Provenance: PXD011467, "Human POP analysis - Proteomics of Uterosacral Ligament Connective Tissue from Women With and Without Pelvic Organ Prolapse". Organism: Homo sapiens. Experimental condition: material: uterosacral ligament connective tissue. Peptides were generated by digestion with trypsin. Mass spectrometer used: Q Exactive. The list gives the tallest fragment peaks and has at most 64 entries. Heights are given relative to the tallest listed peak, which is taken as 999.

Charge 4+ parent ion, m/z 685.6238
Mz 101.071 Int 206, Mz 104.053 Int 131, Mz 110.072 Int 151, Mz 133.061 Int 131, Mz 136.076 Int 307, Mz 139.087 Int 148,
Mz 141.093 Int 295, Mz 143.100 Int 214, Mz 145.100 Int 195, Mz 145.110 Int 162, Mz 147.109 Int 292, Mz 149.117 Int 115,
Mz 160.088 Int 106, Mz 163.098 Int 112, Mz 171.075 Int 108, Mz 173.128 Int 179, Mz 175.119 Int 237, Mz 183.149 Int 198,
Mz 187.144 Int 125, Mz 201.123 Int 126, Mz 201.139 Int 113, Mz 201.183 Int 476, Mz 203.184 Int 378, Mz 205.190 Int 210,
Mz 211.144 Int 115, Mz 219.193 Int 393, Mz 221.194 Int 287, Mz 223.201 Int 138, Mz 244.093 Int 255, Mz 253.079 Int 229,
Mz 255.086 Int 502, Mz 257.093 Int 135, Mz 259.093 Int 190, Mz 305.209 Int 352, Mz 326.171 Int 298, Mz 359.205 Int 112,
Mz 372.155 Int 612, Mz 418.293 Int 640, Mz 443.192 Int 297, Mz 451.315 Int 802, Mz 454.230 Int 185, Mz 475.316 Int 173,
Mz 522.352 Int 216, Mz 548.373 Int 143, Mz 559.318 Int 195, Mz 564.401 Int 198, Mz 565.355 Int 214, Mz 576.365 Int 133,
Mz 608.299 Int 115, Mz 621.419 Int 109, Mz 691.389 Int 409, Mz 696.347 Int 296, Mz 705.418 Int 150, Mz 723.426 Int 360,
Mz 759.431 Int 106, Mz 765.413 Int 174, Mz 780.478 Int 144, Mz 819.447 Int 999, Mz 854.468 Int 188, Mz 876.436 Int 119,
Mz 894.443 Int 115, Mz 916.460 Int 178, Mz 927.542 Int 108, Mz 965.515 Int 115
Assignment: [iTRAQ8plex]-LGTDQPLDQATISLQMGTNK[iTRAQ8plex]
Assignment confidence: 0.90
Other candidates: none
Elemental formula: C103[13C]14H199N31[15N]2O39S; Precursor error: -2.7 ppm; Share of listed intensity explained: 35%; Cleavages seen: 9 of 19; Protein match: Calponin-1 (CNN1, P51911); Residues: 193-212; Protein's organism: Homo sapiens; Residues the ladder does not order: P6-Q15, G17-T18
Annotation: 101.071 [imm(Q)], 104.053 [imm(M)], 305.209 [whole tag], 326.171 [internal-PLD], 418.293 [b1], 451.315 [y1], 454.230 [internal-DQPL], 475.316 [b2], 548.373 [a3], 565.355 [y2], 576.365 [b3], 691.389 [b4], 705.418 [y4-18], 723.426 [y4], 819.447 [b5], 854.468 [y5]
Probable second peptide in the scan: [iTRAQ8plex]-EFDPTITDASLSLPSR [z=3] - 175.119 [y1], 359.205 [y3], 559.318 [y5], 696.347 [b3], 759.431 [y7], 894.443 [b5]